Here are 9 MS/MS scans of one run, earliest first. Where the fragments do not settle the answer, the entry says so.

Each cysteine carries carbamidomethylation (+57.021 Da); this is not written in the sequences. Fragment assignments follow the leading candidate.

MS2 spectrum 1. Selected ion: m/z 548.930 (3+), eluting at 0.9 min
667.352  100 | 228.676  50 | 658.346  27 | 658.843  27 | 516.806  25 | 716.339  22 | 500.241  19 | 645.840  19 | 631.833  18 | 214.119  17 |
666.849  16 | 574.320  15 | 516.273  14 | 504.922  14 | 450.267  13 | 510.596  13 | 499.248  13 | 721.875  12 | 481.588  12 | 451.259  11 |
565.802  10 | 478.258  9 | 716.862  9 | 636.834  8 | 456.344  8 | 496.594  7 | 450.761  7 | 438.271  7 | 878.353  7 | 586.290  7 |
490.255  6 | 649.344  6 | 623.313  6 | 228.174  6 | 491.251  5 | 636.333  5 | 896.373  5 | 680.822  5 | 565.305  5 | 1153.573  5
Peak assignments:
* 456.34 = y3 +LR(+6.02)R(+6.02)
* 228.68 = y3++
* 623.31 = y9++
* 680.82 = y10++ +D
* 716.34 = y11++ +A
* 214.12 = b2 +NV
* 516.81 = y8-H3PO4++
* 574.32 = y9-H3PO4++
* 631.83 = y10-H3PO4++
* 667.35 = y11-H3PO4++
* 516.27 = precursor-H3PO4+++
Top candidate: NVADDTR(+6.02)S(+79.97)EDLR(+6.02)R(+6.02), possible, 55%; or NVADDT(+79.97)R(+6.02)SEDLR(+6.02)R(+6.02), unlikely, 25%

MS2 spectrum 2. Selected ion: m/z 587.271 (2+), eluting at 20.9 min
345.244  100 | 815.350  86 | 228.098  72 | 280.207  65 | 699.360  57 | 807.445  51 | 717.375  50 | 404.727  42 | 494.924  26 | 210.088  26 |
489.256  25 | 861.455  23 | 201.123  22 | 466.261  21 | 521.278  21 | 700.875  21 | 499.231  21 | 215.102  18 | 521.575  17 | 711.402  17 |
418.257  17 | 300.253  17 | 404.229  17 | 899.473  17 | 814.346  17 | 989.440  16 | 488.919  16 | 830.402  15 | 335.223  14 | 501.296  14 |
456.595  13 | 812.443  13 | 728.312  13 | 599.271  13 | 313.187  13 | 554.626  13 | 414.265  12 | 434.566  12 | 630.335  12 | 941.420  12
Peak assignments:
* 345.24 = y3 +PPK(+4.03)
* 599.27 = y5 +SS(+79.97)
* 728.31 = y6 +E
* 815.35 = y7 +S
* 414.27 = y4-H3PO4
* 501.30 = y5-H3PO4
* 630.34 = y6-H3PO4
* 717.38 = y7-H3PO4
* 499.23 = y9-H2O++
* 228.10 = b3-H2O
Top candidate: ASSLSESS(+79.97)PPK(+4.03), probable, 85%; or ASSLSES(+79.97)SPPK(+4.03), unlikely, 5%

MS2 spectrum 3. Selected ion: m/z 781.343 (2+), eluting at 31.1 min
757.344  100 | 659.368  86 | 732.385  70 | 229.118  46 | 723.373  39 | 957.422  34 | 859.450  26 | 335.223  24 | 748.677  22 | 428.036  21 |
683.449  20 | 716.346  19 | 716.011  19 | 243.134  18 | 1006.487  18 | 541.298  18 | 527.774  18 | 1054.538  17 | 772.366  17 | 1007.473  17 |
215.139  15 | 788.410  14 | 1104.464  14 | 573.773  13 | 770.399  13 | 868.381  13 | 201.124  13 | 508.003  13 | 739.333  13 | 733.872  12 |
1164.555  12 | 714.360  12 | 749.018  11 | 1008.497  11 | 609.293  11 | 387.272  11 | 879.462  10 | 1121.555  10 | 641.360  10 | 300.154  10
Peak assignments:
* 335.22 = y3 +PSK(+4.03)
* 757.34 = y7
* 957.42 = y9 +AE
* 1104.46 = y10 +M(+15.99)
* 229.12 = b2 +ID
* 300.15 = b3 +A
* 659.37 = y7-H3PO4
* 739.33 = y7-H2O
* 788.41 = y8-H3PO4
* 868.38 = y8-H2O
* 859.45 = y9-H3PO4
* 1006.49 = y10-H3PO4
* 1164.56 = y12-H3PO4
* 201.12 = a2
Top candidate: IDAGTM(+15.99)AEPSAS(+79.97)PSK(+4.03), probable, 90%; or IDAGTM(+15.99)AEPS(+79.97)ASPSK(+4.03), unlikely, 5%

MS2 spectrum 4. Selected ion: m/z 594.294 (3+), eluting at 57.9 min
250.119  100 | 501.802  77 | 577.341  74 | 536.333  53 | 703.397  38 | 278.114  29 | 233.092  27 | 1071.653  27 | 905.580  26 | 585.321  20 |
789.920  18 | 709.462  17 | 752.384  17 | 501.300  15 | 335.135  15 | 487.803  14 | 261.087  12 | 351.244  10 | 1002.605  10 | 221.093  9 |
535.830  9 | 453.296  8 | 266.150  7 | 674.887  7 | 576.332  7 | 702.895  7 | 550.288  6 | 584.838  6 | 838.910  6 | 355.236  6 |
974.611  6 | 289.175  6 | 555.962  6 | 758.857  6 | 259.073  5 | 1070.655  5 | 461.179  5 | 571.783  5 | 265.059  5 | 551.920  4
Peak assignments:
* 351.24 = y3 +GLR(+6.02)
* 577.34 = y5 +PE
* 289.18 = y5++
* 709.46 = y6 +K(+4.03)
* 355.24 = y6++
* 905.58 = y8 +PV
* 453.30 = y8++
* 585.32 = y10++ +PS(+79.97)
* 752.38 = y13++ +GYN
* 278.11 = b2 +NY
* 335.14 = b3 +G
* 974.61 = y9-H3PO4
* 487.80 = y9-H3PO4++
* 1071.65 = y10-H3PO4
* 536.33 = y10-H3PO4++
* 674.89 = y12-H3PO4++
* 703.40 = y13-H3PO4++
* 261.09 = b2-NH3
* 250.12 = a2
* 221.09 = internal-YG
* 265.06 = internal-PS(+79.97)
* 461.18 = internal-PS(+79.97)PV
Top candidate: NYGYNPS(+79.97)PVK(+4.03)PEGLR(+6.02), confident, 99%

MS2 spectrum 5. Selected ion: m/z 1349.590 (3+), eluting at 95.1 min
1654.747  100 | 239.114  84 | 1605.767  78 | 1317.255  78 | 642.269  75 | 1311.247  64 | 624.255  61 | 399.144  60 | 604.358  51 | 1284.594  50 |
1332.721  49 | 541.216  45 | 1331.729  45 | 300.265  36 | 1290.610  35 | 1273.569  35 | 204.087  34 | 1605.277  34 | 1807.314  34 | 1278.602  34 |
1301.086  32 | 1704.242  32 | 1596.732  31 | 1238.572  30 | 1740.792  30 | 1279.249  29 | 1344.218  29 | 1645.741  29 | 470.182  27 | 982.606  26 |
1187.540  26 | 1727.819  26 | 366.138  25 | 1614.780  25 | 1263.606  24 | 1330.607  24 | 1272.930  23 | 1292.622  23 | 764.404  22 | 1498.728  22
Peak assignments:
* 982.61 = y8
* 1331.73 = y11 +PHD
* 1498.73 = y12 +S(+79.97)
* 1654.75 = y29++
* 239.11 = b2 +TH
* 399.14 = b3 +C
* 470.18 = b4 +A
* 541.22 = b5 +A
* 642.27 = b6 +T
* 1645.74 = y29-H2O++
* 624.26 = b6-H2O
* 1332.72 = y11 isotope
Top candidate: THCAATPSSS(+79.97)EDTETVSNSSEGR(+6.02)AS(+79.97)PHDVLETIFVR(+6.02), unlikely, 10%; or THCAATPSS(+79.97)SEDTETVSNSSEGR(+6.02)AS(+79.97)PHDVLETIFVR(+6.02), unlikely, 10%; or THCAATPS(+79.97)SSEDTETVSNSSEGR(+6.02)AS(+79.97)PHDVLETIFVR(+6.02), unlikely, 5%

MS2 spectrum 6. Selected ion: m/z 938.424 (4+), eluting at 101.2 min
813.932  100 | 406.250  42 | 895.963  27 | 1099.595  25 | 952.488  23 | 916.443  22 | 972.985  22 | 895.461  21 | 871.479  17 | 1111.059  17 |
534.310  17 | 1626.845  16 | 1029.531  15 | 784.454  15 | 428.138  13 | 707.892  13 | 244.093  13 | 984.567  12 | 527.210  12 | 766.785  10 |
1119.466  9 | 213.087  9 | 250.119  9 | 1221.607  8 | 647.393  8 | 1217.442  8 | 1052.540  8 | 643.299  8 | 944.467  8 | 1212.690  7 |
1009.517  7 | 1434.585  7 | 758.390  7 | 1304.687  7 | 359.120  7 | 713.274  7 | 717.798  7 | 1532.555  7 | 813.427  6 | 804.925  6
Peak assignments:
* 406.25 = y3 +PQR(+6.02)
* 534.31 = y4 +Q
* 647.39 = y5 +L
* 784.45 = y6 +H
* 871.48 = y7 +S
* 984.57 = y8 +L
* 1099.60 = y9 +D
* 1212.69 = y10 +I
* 707.89 = y12++ +TT
* 1626.85 = y14 +PD
* 813.93 = y14++
* 895.46 = y15++ +Y
* 952.49 = y16++ +N
* 244.09 = b2 +DQ
* 359.12 = b3 +D
* 804.93 = y14-H2O++
* 428.14 = b4-H3PO4
* 527.21 = b5-H3PO4
* 713.27 = b7-H3PO4
* 213.09 = internal-PD
* 895.96 = y15++ isotope
Top candidate: DQDS(+79.97)VGEMK(+4.03)DEGEETLNYPDTTIDLSHLQPQR(+6.02), likely, 80%; or DQDSVGEMK(+4.03)DEGEET(+79.97)LNYPDTTIDLSHLQPQR(+6.02), unlikely, 20%

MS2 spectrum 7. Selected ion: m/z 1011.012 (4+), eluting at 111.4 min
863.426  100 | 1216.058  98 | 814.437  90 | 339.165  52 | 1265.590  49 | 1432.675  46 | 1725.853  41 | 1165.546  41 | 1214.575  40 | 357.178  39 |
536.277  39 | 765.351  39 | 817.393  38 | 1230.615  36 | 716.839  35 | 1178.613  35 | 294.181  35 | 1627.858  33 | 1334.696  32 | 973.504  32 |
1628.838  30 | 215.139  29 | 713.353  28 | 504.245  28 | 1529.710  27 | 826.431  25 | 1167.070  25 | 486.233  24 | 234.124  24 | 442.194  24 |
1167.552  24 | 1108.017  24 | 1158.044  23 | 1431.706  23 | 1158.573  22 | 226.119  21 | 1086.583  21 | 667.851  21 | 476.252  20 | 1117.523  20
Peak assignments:
* 536.28 = y4
* 1432.68 = y12
* 716.84 = y12++
* 1725.85 = y15 +PPV
* 863.43 = y15++
* 442.19 = b4
* 713.35 = b7 +SAL
* 826.43 = b8 +L
* 973.50 = b9 +F
* 1086.58 = b10 +I
* 817.39 = y6-H2O
* 1334.70 = y12-H3PO4
* 667.85 = y12-H3PO4++
* 1627.86 = y15-H3PO4
* 814.44 = y15-H3PO4++
* 1167.07 = y21-H2O++
* 226.12 = internal-PQ
* 294.18 = internal-PPV
Top candidate: SPQESALLFIPVHSPSTEGPQLPPVPAATQEK(+4.03)S(+79.97)PEER(+6.02), possible, 55%; or SPQESALLFIPVHSPSTEGPQLPPVPAAT(+79.97)QEK(+4.03)SPEER(+6.02), unlikely, 5%

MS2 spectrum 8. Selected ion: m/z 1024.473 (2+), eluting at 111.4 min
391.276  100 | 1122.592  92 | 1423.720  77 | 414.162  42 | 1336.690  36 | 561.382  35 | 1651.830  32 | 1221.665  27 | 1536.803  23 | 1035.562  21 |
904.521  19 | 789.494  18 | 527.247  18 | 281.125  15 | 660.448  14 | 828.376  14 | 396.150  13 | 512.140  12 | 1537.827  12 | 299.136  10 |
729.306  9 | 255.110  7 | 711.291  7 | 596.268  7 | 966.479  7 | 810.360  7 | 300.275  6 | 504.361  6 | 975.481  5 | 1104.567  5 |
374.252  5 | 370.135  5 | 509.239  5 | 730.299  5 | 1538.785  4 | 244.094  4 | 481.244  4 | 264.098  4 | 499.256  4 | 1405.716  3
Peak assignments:
* 391.28 = y3 +PLR(+6.02)
* 504.36 = y4 +I
* 561.38 = y5 +G
* 660.45 = y6 +V
* 789.49 = y7 +E
* 904.52 = y8 +D
* 1035.56 = y9 +M
* 1122.59 = y10 +S
* 1221.67 = y11 +V
* 1336.69 = y12 +D
* 1423.72 = y13 +S
* 1536.80 = y14 +L
* 1651.83 = y15 +D
* 512.14 = b4
* 374.25 = y3-NH3
* 1405.72 = y13-H2O
* 299.14 = b3-H3PO4
* 414.16 = b4-H3PO4
* 527.25 = b5-H3PO4
* 729.31 = b7-H3PO4
* 828.38 = b8-H3PO4
* 975.48 = precursor-H3PO4++
* 244.09 = internal-QD
Top candidate: S(+79.97)TQDLSDVSMDEVGIPLR(+6.02), possible, 60%; or ST(+79.97)QDLSDVSMDEVGIPLR(+6.02), possible, 40%

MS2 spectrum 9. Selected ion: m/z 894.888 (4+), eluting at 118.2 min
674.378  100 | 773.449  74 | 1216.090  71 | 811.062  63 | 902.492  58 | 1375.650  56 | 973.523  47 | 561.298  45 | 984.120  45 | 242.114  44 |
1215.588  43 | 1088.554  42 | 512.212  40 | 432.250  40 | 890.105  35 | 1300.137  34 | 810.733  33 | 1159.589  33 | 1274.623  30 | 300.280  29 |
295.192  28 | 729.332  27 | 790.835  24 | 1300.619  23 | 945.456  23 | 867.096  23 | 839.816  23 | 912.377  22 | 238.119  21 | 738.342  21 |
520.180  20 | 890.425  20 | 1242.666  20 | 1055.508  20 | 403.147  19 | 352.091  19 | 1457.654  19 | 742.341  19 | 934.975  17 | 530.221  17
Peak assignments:
* 295.19 = y3 +SGK(+4.03)
* 432.25 = y4 +H
* 561.30 = y5 +E
* 674.38 = y6 +L
* 773.45 = y7 +V
* 902.49 = y8 +E
* 973.52 = y9 +A
* 1088.55 = y10 +D
* 1159.59 = y11 +A
* 1274.62 = y12 +D
* 1375.65 = y13 +T
* 934.98 = y17++
* 1215.59 = y21++
* 810.73 = y21+++
* 242.11 = b3-H3PO4
* 530.22 = b6-H3PO4
* 352.09 = internal-PSS(+79.97)
* 403.15 = internal-TDAD
* 520.18 = internal-PSS(+79.97)PA
* 811.06 = y21+++ isotope
* 1216.09 = y21++ isotope
Top candidate: ATS(+79.97)SSNPSS(+79.97)PAPDWYK(+4.03)DFVTDADAEVLEHSGK(+4.03), unlikely, 20%; or ATSSS(+79.97)NPSS(+79.97)PAPDWYK(+4.03)DFVTDADAEVLEHSGK(+4.03), unlikely, 15%; or ATSSSNPS(+79.97)S(+79.97)PAPDWYK(+4.03)DFVTDADAEVLEHSGK(+4.03), unlikely, 15%; or AT(+79.97)SSSNPSS(+79.97)PAPDWYK(+4.03)DFVTDADAEVLEHSGK(+4.03), unlikely, 15%

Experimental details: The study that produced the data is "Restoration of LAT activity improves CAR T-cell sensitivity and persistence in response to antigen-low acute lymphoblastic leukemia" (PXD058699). organism=Homo sapiens. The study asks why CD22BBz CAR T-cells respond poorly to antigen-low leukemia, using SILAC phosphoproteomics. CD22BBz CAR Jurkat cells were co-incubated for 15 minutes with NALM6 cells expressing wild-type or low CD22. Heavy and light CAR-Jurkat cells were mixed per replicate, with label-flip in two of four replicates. SDS/TCEP lysis, SP3 digestion with Lys-C/trypsin, TiO2 then Fe-NTA phosphopeptide enrichment, high-pH C18 fractionation into 12 concatenated fractions; SILAC (light/medium/heavy) analysed on Q Exactive HF-X. Sample conditions: strain: Jurkat (CD22BBz CAR clone) co-incubated with NALM6; material: cells; time: 15 min co-incubation; extract: phosphopeptides (TiO2 and Fe-NTA enrichment); fraction: high pH fraction 5. Digested with trypsin. Spectra were recorded on Q Exactive HF-X using HCD fragmentation.